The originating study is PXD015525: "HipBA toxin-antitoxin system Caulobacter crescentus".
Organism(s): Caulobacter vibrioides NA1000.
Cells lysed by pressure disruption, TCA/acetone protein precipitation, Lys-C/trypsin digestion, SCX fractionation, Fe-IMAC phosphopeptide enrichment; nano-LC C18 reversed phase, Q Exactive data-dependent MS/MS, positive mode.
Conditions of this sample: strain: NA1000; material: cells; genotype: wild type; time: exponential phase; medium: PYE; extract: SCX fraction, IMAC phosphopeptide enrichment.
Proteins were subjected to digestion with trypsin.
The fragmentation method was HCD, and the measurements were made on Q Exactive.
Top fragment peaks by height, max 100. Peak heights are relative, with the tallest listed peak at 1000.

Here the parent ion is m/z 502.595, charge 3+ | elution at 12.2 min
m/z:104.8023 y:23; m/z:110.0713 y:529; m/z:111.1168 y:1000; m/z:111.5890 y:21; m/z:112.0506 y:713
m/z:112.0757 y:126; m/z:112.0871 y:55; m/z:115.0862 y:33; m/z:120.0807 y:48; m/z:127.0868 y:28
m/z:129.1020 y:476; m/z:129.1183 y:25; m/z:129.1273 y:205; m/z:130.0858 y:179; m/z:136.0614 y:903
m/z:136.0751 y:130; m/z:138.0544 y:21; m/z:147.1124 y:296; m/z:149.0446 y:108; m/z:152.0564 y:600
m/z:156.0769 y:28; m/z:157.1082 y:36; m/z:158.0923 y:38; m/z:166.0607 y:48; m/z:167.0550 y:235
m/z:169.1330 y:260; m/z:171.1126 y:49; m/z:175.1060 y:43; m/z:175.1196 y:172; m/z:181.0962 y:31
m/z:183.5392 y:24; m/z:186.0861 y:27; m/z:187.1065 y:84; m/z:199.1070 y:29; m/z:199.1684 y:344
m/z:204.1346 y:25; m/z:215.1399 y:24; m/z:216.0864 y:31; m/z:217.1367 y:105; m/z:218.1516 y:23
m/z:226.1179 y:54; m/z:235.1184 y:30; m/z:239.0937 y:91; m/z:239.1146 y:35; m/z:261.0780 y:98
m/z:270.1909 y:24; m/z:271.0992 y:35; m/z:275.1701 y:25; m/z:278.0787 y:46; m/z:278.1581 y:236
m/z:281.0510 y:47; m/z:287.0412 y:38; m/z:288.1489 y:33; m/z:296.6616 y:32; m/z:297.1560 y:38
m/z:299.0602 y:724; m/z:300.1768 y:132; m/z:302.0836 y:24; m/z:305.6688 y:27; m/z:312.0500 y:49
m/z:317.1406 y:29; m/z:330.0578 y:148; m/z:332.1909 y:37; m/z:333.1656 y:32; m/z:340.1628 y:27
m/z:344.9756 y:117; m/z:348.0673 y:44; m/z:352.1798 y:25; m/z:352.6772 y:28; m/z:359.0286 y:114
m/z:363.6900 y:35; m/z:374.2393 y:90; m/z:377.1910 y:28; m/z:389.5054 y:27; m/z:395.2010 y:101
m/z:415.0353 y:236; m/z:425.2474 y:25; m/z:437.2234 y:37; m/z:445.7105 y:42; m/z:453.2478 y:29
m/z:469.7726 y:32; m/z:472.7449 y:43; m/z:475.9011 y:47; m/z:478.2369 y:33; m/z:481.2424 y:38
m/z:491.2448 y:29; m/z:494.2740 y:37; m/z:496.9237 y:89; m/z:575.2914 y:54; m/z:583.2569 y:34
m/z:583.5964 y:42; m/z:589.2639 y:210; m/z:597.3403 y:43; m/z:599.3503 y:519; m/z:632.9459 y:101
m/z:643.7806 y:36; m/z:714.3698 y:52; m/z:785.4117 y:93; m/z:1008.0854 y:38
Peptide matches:
- (+27.99)-HTKPTQADPQGGIK, moderate, 75%
- HTK(+27.99)PTQADPQGGIK, very weak, 10%
The site of the modification is ambiguous.
From protein: Large ribosomal subunit protein uL24 (rplX, B8H4E5); Taxon: Caulobacter vibrioides; Precursor neutral mass: 1504.763 Da
What each peak is, assuming the first:
imm(H) 110.0713
y1-H2O 129.1020
y1-NH3 130.0858
y1 147.1124
b1 166.0607
a2 239.1146
b5-H2O^2 288.1489
b5^2 297.1560
y6^2 300.1768
PQGG internal 340.1628
b6-H2O^2 352.1798
y4 374.2393
b3-H2O 377.1910
b3 395.2010
PQGGI internal 453.2478
p-NH3^3 496.9237
b5-H2O 575.2914
y6 599.3503
y7 714.3698
y8 785.4117